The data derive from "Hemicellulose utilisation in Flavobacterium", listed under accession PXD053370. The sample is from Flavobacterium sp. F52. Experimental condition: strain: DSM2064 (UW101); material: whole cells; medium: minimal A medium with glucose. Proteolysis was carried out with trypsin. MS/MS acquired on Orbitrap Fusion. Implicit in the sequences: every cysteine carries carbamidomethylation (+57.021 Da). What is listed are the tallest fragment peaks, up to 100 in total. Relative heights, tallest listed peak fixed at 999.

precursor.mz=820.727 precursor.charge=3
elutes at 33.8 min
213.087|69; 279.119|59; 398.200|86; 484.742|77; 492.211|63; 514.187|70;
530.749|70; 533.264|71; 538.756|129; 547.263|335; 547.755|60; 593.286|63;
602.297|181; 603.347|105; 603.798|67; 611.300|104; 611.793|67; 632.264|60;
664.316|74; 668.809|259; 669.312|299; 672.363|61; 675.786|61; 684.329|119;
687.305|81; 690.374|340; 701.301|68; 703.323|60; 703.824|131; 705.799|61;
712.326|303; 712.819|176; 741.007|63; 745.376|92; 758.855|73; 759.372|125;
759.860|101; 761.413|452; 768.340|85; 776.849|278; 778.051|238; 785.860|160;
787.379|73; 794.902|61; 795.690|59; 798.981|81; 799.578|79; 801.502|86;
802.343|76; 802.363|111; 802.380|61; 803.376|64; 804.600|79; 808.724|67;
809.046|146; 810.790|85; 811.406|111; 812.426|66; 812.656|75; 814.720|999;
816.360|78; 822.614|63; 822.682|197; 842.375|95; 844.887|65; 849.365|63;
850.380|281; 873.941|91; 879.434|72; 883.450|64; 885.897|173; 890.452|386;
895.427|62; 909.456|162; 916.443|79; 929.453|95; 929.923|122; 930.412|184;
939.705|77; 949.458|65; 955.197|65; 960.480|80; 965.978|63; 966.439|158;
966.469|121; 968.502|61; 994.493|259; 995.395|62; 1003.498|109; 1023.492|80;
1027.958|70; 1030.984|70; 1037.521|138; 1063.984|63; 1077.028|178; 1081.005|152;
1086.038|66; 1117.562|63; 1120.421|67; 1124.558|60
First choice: EGIDDAKHNLQDSFEASSEVLR 0.99
Elemental formula: C103H162N30O40; Monoisotopic mass: 2459.1565 Da; Explained intensity: 47%; Bonds covered: 11 of 21; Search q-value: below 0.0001; Neutral mass: 2459.159 Da
Fragment annotation: {"603.35": "y5", "690.37": "y6", "761.41": "y7", "890.45": "y8", "1037.52": "y9", "1124.56": "y10", "684.33": "y12++", "965.98": "y17++", "1023.49": "y18++", "1081.01": "y19++", "547.26": "b10++", "611.30": "b11++", "668.81": "b12++", "712.33": "b13++", "785.86": "b14++", "850.38": "b15++", "885.90": "b16++", "672.36": "y6-H2O", "611.79": "y11-NH3++", "849.37": "b8-NH3", "538.76": "b10-NH3++", "602.30": "b11-H2O++", "703.32": "b13-H2O++", "703.82": "b13-NH3++", "776.85": "b14-H2O++", "814.72": "p-H2O+++", "669.31": "b12++ isotope"}